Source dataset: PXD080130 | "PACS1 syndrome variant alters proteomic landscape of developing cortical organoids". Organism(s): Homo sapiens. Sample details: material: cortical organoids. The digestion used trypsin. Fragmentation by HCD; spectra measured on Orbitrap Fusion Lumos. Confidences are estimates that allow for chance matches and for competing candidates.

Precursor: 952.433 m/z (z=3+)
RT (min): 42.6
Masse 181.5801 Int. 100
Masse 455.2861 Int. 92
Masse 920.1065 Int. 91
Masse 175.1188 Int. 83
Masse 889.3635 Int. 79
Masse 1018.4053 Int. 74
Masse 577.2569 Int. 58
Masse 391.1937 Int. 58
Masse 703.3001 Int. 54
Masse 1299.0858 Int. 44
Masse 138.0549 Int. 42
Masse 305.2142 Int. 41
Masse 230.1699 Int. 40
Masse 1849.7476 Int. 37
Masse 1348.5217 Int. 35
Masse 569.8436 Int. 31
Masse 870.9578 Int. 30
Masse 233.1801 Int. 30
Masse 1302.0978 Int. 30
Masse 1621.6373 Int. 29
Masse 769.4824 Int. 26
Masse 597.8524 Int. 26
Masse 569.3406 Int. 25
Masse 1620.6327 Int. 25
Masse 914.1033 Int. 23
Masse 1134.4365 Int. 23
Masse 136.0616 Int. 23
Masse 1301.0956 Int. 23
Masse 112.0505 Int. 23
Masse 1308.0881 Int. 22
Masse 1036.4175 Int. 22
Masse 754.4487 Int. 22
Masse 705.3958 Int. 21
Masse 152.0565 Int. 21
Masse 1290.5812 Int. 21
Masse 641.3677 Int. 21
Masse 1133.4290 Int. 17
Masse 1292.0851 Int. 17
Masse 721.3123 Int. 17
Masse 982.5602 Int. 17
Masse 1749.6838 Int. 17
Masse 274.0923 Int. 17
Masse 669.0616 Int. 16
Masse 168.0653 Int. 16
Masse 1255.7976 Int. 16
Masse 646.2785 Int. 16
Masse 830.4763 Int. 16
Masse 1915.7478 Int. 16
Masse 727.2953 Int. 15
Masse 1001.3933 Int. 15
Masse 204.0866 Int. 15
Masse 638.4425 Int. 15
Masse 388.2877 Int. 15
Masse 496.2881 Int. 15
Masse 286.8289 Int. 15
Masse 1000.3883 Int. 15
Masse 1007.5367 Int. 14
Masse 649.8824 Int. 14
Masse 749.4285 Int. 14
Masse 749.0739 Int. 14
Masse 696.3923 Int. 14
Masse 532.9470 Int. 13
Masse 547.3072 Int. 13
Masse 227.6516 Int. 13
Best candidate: (+304.21)-K(+304.21)GDVEGSQSQDEGEGS(+79.97)GESER
Match probability: 99%
Share of listed intensity explained: 45%
Cleavages seen: 8 of 20
Species: Homo sapiens
Neutral mass: 2854.277 Da
Residues whose order the peaks leave open: K1-D3, V4-E5, S9-S16, G17-E18, S19-E20
Annotated peaks:
175.1188  y(1)
305.2142  whole tag
391.1937  y(3)
455.2861  b(3)(2+)
569.3406  b(5)(2+)
569.8436  b(5)(2+) iso1
577.2569  y(5)
597.8524  b(6)(2+)
641.3677  b(7)(2+)
646.2785  y(6)-H3PO4
696.3923  b(8)-H2O(2+)
703.3001  y(7)-H3PO4
705.3958  b(8)(2+)
889.3635  y(9)-H3PO4
1018.4053  y(10)-H3PO4
1133.4290  y(11)-H3PO4
1134.4365  y(11)-H3PO4 iso1
1348.5217  y(13)-H3PO4
1620.6327  y(16)-H3PO4
1621.6373  y(16)-H3PO4 iso1
1749.6838  y(17)-H3PO4